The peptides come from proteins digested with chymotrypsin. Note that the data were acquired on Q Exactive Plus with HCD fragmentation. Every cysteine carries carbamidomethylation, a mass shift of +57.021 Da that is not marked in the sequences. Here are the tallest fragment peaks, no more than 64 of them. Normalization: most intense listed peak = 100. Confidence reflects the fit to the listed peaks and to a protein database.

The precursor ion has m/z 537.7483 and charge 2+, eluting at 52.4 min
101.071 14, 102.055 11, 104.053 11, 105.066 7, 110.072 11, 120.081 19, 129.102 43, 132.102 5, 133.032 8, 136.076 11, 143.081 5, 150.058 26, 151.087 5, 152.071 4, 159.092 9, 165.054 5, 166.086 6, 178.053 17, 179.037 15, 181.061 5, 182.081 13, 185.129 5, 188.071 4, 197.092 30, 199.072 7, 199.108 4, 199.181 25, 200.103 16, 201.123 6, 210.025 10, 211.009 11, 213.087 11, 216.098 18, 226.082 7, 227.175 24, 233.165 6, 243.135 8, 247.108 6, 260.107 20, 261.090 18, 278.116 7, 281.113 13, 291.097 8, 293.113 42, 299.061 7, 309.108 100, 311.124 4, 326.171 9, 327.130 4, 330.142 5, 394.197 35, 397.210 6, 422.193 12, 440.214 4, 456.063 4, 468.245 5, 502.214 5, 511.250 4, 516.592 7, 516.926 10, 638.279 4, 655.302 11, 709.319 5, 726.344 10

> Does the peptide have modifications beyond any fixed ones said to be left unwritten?
Negative.

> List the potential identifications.
SQNPDLAAQM
Chance of being right: 0.99

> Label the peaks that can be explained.
Imm-Q: 101.071
Imm-M: 104.053
y1: 150.058
b2-NH3: 199.072
b2: 216.098
y2-H2O: 260.107
y2-NH3: 261.090
y2: 278.116
b3: 330.142
b6-NH3: 638.279
b6: 655.302
b7-NH3: 709.319
b7: 726.344

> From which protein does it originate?
Ubiquilin-1 (UBQLN1, Q9UMX0), residues 408 to 417; number of other genes with the same peptide: 1.

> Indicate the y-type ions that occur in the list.
y1 and y2.

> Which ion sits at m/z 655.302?
The peak at m/z 655.302 belongs to b6, i.e. the first 6 residues (SQNPDL), charge 1+.

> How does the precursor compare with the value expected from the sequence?
Theoretical m/z 537.7479; mass error +0.8 ppm.